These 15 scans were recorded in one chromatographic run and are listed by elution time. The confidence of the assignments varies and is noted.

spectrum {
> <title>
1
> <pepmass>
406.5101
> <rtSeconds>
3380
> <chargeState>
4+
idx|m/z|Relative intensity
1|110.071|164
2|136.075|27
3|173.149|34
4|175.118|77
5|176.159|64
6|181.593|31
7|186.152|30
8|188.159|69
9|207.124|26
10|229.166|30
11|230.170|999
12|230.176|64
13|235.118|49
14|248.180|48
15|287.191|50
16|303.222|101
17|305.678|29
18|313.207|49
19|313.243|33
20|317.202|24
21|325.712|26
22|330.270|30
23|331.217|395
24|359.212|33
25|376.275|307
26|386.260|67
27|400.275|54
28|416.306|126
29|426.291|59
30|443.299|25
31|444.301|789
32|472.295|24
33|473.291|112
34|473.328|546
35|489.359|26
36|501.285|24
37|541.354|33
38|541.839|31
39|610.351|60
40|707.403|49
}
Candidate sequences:
1. [TMT6plex]-TLPHK[TMT6plex]DPK[TMT6plex], probability 0.99
Fragment assignments: 110.071 -> H immonium, 207.124 -> internal PH-CO, 230.170 -> intact tag, 235.118 -> internal PH, 303.222 -> a1, 331.217 -> b1, 376.275 -> y1, 416.306 -> a2, 426.291 -> b2-H2O, 444.301 -> b2, 473.291 -> internal K[TMT6plex]D, 473.328 -> y2, 541.354 -> b3, 541.839 -> y5++, 610.351 -> internal HK[TMT6plex]D, 707.403 -> internal PHK[TMT6plex]D

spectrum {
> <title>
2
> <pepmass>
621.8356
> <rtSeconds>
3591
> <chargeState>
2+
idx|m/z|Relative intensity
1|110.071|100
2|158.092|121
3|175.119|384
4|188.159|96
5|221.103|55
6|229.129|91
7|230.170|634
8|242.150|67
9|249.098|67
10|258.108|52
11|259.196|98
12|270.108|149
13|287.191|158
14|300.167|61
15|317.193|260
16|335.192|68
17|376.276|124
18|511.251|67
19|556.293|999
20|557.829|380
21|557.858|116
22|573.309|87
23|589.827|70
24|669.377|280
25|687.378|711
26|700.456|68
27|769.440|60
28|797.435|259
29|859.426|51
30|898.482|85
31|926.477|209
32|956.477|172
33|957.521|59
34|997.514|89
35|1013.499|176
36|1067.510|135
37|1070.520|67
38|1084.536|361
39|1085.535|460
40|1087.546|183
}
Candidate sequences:
1. [TMT6plex]-GPGDLQEAAR, probability 0.99
Fragment assignments: 158.092 -> y1-NH3, 175.119 -> y1, 229.129 -> y2-NH3, 230.170 -> intact tag, 242.150 -> internal LQ, 258.108 -> internal QE, 259.196 -> a1, 270.108 -> internal PGD, 287.191 -> b1, 300.167 -> y3-NH3, 317.193 -> y3, 511.251 -> internal PGDLQ, 556.293 -> b4, 669.377 -> b5, 687.378 -> y6, 769.440 -> a6, 797.435 -> b6, 859.426 -> y8, 898.482 -> a7, 926.477 -> b7, 956.477 -> y9, 997.514 -> b8

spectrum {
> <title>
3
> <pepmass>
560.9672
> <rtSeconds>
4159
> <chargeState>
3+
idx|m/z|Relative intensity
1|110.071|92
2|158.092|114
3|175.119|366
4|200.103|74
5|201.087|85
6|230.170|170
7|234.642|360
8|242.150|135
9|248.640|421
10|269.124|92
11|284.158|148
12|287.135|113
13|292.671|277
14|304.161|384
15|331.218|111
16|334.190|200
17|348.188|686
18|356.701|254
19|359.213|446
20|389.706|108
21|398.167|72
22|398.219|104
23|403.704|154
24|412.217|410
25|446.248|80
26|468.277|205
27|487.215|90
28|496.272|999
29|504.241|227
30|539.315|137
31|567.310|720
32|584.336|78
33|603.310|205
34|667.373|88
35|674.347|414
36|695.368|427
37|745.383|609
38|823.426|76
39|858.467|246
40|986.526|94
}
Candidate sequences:
1. [TMT6plex]-EHAQQLAAVAEER, probability 0.99
Fragment assignments: 110.071 -> H immonium, 158.092 -> y1-NH3, 175.119 -> y1, 200.103 -> internal AQ, 201.087 -> internal AE, 230.170 -> intact tag, 242.150 -> internal QL, 248.640 -> b2++, 284.158 -> b3++, 287.135 -> y2-NH3, 304.161 -> y2, 331.218 -> a1, 348.188 -> b4++, 359.213 -> b1, 403.704 -> b5-NH3++, 412.217 -> b5++, 468.277 -> a2, 487.215 -> y4-NH3, 496.272 -> b2, 504.241 -> y4, 539.315 -> a3, 567.310 -> b3, 603.310 -> y5, 667.373 -> a4, 674.347 -> y6, 695.368 -> b4, 745.383 -> y7, 823.426 -> b5, 858.467 -> y8, 986.526 -> y9

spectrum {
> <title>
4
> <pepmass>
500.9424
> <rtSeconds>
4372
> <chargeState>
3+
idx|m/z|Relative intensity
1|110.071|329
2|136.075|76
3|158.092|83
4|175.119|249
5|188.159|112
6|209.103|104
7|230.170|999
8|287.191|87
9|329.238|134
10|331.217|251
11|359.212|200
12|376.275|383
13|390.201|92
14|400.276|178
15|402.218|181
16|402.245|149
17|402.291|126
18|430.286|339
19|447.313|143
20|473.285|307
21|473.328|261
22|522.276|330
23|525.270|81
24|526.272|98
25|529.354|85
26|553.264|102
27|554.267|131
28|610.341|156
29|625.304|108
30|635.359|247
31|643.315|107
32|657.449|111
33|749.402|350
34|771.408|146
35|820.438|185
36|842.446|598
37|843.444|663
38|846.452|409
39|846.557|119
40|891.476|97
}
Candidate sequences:
1. [TMT6plex]-EYLNAAHAAGVR, probability 0.99
Fragment assignments: 110.071 -> H immonium, 136.075 -> Y immonium, 158.092 -> y1-NH3, 175.119 -> y1, 230.170 -> intact tag, 331.217 -> a1, 359.212 -> b1, 402.245 -> y4, 473.285 -> y5, 522.276 -> b2, 610.341 -> y6, 635.359 -> b3, 749.402 -> b4, 820.438 -> b5, 891.476 -> b6

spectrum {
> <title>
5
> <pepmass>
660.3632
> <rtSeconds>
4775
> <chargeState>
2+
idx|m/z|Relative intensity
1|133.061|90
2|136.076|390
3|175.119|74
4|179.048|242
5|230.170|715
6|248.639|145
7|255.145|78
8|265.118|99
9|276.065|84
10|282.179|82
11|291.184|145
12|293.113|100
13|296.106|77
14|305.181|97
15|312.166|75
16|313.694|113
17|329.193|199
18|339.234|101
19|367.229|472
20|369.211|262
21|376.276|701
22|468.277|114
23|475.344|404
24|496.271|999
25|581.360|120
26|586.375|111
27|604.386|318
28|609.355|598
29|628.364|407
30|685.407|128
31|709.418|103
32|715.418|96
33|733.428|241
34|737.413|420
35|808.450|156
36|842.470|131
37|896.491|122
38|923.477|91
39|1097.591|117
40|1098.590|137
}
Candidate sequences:
1. [TMT6plex]-GTM[Oxidation]ITIEGPR, probability 0.60
Fragment assignments: 175.119 -> y1, 230.170 -> intact tag, 255.145 -> y2-NH3, 312.166 -> y3-NH3, 329.193 -> y3, 628.364 -> precursor-CH4SO++, 685.407 -> b5-CH4SO

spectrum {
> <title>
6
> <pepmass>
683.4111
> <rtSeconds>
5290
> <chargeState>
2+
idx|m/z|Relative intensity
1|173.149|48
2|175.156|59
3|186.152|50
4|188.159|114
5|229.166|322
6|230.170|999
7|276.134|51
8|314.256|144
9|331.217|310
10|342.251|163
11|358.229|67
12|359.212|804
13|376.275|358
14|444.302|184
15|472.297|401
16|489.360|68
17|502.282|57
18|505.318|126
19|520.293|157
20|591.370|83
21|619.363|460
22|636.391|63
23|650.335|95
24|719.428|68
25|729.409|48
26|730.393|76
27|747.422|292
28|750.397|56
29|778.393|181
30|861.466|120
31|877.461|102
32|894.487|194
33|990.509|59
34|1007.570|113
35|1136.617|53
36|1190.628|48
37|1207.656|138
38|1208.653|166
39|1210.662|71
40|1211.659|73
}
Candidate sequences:
1. [TMT6plex]-GAYEQVIK[TMT6plex], probability 0.90
Fragment assignments: 230.170 -> intact tag, 358.229 -> b2, 376.275 -> y1, 489.360 -> y2, 650.335 -> b4, 750.397 -> a5, 778.393 -> b5, 877.461 -> b6
Probably co-isolated: [TMT6plex]-EIFQNEK[TMT6plex] (2+, m/z 683.39): 472.297 -> b2, 505.318 -> y2, 619.363 -> b3, 747.422 -> b4, 861.466 -> b5, 894.487 -> y5, 990.509 -> b6, 1007.570 -> y6

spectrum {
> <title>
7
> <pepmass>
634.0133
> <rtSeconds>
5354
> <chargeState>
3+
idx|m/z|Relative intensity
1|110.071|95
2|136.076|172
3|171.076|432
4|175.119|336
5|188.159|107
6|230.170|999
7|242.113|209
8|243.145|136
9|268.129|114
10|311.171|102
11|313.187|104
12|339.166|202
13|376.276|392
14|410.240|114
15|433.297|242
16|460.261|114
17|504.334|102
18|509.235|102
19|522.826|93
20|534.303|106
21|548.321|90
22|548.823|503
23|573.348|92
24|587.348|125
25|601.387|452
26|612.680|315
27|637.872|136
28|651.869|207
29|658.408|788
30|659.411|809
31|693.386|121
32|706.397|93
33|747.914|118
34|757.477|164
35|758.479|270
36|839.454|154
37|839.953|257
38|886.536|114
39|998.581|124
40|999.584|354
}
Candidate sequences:
1. [TMT6plex]-TELNK[TMT6plex]EEM[Oxidation]YIR, probability 0.90
Fragment assignments: 136.076 -> Y immonium, 175.119 -> y1, 230.170 -> intact tag, 460.261 -> b2, 522.826 -> b5++, 534.303 -> y4-CH4SO, 573.348 -> b3, 587.348 -> b6++, 612.680 -> precursor-CH4SO+++, 651.869 -> b7++

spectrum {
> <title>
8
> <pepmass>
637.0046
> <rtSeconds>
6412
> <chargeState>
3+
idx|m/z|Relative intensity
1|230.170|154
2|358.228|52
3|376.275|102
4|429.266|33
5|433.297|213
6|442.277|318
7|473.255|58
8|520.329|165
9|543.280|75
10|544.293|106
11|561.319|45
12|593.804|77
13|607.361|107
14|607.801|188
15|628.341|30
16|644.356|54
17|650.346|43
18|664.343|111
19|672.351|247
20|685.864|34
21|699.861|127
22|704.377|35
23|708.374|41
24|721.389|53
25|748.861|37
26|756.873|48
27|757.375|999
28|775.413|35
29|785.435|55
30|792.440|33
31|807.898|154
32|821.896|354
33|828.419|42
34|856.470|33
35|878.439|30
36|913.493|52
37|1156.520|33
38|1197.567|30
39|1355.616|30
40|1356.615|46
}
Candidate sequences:
1. [TMT6plex]-EGGAQLAGPAAEADPLGR, probability 0.99
Fragment assignments: 230.170 -> intact tag, 442.277 -> y4, 473.255 -> b3, 544.293 -> b4, 628.341 -> y6, 644.356 -> a5, 672.351 -> b5, 785.435 -> b6, 828.419 -> y8, 856.470 -> b7, 913.493 -> b8

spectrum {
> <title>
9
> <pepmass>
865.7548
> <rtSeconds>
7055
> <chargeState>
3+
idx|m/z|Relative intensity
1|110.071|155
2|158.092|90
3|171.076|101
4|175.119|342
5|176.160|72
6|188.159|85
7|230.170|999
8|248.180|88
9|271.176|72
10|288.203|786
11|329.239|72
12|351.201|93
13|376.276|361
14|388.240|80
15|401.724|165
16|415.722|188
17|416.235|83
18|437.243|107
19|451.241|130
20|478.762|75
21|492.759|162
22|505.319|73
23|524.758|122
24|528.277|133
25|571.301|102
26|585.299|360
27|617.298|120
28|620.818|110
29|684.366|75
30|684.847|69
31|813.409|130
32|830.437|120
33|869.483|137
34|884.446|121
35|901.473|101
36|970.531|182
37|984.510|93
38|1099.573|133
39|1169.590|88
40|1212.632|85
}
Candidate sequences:
1. [TMT6plex]-RWEEAM[Oxidation]ANAQETGNLVM[Oxidation]DIR, probability 0.90
Fragment assignments: 158.092 -> y1-NH3, 175.119 -> y1, 230.170 -> intact tag, 271.176 -> y2-NH3, 288.203 -> y2, 351.201 -> b3++, 415.722 -> b4++, 451.241 -> b5++, 524.758 -> b6++, 617.298 -> b8++, 684.366 -> b3-NH3, 813.409 -> b4-NH3, 830.437 -> b4, 869.483 -> y8-CH4SO, 884.446 -> b5-NH3, 901.473 -> b5, 970.531 -> y9-CH4SO, 984.510 -> b6-CH4SO, 1099.573 -> y10-CH4SO, 1169.590 -> b8-CH4SO

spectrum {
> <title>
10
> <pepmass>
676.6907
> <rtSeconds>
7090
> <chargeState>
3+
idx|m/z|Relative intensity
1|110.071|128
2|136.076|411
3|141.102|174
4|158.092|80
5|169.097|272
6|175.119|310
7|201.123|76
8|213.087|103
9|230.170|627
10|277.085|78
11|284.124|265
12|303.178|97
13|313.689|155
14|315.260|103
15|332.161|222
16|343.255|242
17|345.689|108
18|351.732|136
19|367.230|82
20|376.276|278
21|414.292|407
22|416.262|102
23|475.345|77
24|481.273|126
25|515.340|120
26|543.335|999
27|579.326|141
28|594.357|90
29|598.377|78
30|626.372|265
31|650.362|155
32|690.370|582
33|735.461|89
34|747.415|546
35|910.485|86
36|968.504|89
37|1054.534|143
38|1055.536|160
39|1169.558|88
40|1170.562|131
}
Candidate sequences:
1. [TMT6plex]-HNLIDQDM[Oxidation]AC[Carbamidomethyl]ALLIR, probability 0.90
Fragment assignments: 110.071 -> H immonium, 158.092 -> y1-NH3, 175.119 -> y1, 230.170 -> intact tag, 367.230 -> b1, 481.273 -> b2, 594.357 -> b3
Probably co-isolated: [TMT6plex]-LAEM[Oxidation]PADSGYPAYLGAR (3+, m/z 676.34): 303.178 -> y3, 414.292 -> b2, 416.262 -> y4, 543.335 -> b3, 579.326 -> y5, 650.362 -> y6, 690.370 -> b4, 747.415 -> y7, 910.485 -> y8, 1054.534 -> y10, 1169.558 -> y11

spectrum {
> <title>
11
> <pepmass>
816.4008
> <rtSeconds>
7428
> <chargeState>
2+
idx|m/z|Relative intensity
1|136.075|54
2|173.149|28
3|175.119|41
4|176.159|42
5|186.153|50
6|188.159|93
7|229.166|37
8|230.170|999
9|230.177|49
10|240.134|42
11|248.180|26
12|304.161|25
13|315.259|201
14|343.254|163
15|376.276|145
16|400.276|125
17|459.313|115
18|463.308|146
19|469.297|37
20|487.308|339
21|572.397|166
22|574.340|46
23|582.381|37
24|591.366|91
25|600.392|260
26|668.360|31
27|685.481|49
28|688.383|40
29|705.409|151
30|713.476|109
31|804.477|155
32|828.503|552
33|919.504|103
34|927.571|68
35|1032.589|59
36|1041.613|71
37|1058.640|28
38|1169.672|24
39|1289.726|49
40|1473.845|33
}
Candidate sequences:
1. [TMT6plex]-YFQMSLEAEER, probability 0.90
Fragment assignments: 136.075 -> Y immonium, 175.119 -> y1, 230.170 -> intact tag, 304.161 -> y2, 668.360 -> b3
Probably co-isolated: [TMT6plex]-IGSLIDVNQSK[TMT6plex] (2+, m/z 816.49): 376.276 -> y1, 400.276 -> b2, 463.308 -> y2, 487.308 -> b3, 591.366 -> y3, 600.392 -> b4, 705.409 -> y4, 713.476 -> b5, 804.477 -> y5, 828.503 -> b6, 919.504 -> y6, 927.571 -> b7, 1032.589 -> y7, 1041.613 -> b8, 1169.672 -> b9, 1289.726 -> y10

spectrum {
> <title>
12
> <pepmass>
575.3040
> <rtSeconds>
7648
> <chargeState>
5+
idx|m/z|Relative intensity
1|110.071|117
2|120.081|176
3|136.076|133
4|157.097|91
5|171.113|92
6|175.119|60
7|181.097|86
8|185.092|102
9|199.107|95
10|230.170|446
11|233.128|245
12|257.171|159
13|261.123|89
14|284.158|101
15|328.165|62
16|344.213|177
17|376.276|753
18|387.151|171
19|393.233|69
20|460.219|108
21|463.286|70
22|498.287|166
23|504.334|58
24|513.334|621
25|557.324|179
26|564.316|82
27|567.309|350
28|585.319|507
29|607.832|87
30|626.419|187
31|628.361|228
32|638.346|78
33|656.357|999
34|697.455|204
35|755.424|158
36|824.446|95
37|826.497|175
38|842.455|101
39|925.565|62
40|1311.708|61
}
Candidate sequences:
1. [TMT6plex]-GGPGSAVSPYPTFNPSSDVEALHK[TMT6plex], probability 0.99
Fragment assignments: 110.071 -> H immonium, 120.081 -> F immonium, 136.076 -> Y immonium, 157.097 -> internal SP-CO, 171.113 -> internal AV, 181.097 -> internal PT-H2O, 185.092 -> internal SP, 199.107 -> internal PT, 230.170 -> intact tag, 233.128 -> internal PY-CO, 257.171 -> y2++, 261.123 -> internal PY, 284.158 -> internal VSP, 344.213 -> b2, 376.276 -> y1, 387.151 -> internal PSSD, 460.219 -> internal PTFN, 463.286 -> y6++, 498.287 -> b4, 513.334 -> y2, 557.324 -> a5, 564.316 -> y8++, 567.309 -> b5-H2O, 585.319 -> b5, 607.832 -> y9++, 626.419 -> y3, 628.361 -> a6, 638.346 -> b6-H2O, 656.357 -> b6, 697.455 -> y4, 755.424 -> b7, 824.446 -> b8-H2O, 826.497 -> y5, 842.455 -> b8, 925.565 -> y6, 1311.708 -> y10

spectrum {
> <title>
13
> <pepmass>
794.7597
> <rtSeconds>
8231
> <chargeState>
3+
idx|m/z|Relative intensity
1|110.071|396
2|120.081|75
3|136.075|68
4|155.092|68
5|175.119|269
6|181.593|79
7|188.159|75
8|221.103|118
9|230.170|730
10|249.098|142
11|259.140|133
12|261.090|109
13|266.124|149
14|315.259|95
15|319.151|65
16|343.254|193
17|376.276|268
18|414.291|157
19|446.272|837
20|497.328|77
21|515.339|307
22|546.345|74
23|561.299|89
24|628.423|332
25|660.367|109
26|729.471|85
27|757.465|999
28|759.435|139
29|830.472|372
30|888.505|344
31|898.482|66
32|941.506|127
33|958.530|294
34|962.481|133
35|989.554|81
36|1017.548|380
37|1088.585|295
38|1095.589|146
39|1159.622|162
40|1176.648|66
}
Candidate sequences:
1. [TMT6plex]-LATLEMEAAQHQAVVDGLTR, probability 0.99
Fragment assignments: 110.071 -> H immonium, 175.119 -> y1, 230.170 -> intact tag, 259.140 -> y2-NH3, 261.090 -> internal EM, 266.124 -> internal QH, 315.259 -> a1, 343.254 -> b1, 414.291 -> b2, 446.272 -> y4, 497.328 -> b3-H2O, 515.339 -> b3, 561.299 -> y5, 628.423 -> b4, 660.367 -> y6, 729.471 -> a5, 757.465 -> b5, 759.435 -> y7, 830.472 -> y8, 888.505 -> b6, 941.506 -> y9-NH3, 958.530 -> y9, 989.554 -> a7, 1017.548 -> b7, 1088.585 -> b8, 1095.589 -> y10, 1159.622 -> b9

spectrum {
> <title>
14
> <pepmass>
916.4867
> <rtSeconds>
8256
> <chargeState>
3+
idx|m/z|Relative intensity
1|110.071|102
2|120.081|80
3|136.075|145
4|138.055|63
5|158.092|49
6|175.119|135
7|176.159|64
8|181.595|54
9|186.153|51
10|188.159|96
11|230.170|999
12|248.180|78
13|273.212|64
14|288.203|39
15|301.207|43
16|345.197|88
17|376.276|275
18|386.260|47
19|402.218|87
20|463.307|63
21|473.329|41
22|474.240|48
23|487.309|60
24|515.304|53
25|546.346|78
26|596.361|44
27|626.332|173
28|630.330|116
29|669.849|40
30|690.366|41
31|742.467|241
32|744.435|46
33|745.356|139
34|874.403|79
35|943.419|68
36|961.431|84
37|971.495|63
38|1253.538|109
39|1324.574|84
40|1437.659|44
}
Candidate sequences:
1. [TMT6plex]-DGIDDESYEAIFK[TMT6plex]PVM[Oxidation]SK[TMT6plex], probability 0.99
Fragment assignments: 120.081 -> F immonium, 136.075 -> Y immonium, 230.170 -> intact tag, 345.197 -> b1, 376.276 -> y1, 402.218 -> b2, 463.307 -> y2, 487.309 -> a3, 515.304 -> b3, 546.346 -> y3-CH4SO, 630.330 -> b4, 742.467 -> y5-CH4SO, 745.356 -> b5, 874.403 -> b6, 943.419 -> b7-H2O, 961.431 -> b7, 971.495 -> b13++, 1253.538 -> b9, 1324.574 -> b10, 1437.659 -> b11

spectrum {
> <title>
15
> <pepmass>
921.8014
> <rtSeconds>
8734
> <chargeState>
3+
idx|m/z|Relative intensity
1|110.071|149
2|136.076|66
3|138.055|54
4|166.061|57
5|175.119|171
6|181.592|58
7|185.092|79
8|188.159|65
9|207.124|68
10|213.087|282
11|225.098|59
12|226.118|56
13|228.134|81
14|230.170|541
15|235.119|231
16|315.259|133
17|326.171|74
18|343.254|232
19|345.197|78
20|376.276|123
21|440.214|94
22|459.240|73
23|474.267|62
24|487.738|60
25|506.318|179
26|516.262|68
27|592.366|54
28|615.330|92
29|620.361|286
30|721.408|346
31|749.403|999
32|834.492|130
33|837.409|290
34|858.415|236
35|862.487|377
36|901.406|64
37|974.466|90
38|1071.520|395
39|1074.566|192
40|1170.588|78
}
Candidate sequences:
1. [TMT6plex]-IYNEIPDINLDVPHSYSM[Oxidation]LER, probability 0.90
Fragment assignments: 110.071 -> H immonium, 136.076 -> Y immonium, 175.119 -> y1, 185.092 -> internal PD-CO, 207.124 -> internal PH-CO, 213.087 -> internal PD, 225.098 -> internal HS, 228.134 -> internal IN, 230.170 -> intact tag, 235.119 -> internal PH, 315.259 -> a1, 326.171 -> internal IPD, 343.254 -> b1, 440.214 -> internal PDIN, 506.318 -> b2, 592.366 -> a3, 620.361 -> b3, 721.408 -> a4, 749.403 -> b4, 834.492 -> a5, 837.409 -> y7-CH4SO, 862.487 -> b5, 901.406 -> y7, 974.466 -> y8-CH4SO, 1071.520 -> y9-CH4SO, 1074.566 -> b7, 1170.588 -> y10-CH4SO

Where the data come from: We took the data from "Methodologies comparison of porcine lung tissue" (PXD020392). Sample from Sus scrofa domesticus. Experimental condition: material: lung tissue; tmt mix: control and hydrogen sulfide inhalation lung samples; fraction: fraction 4. Proteins were proteolysed with trypsin. The spectra come from Orbitrap Fusion Lumos, and fragmentation was by HCD.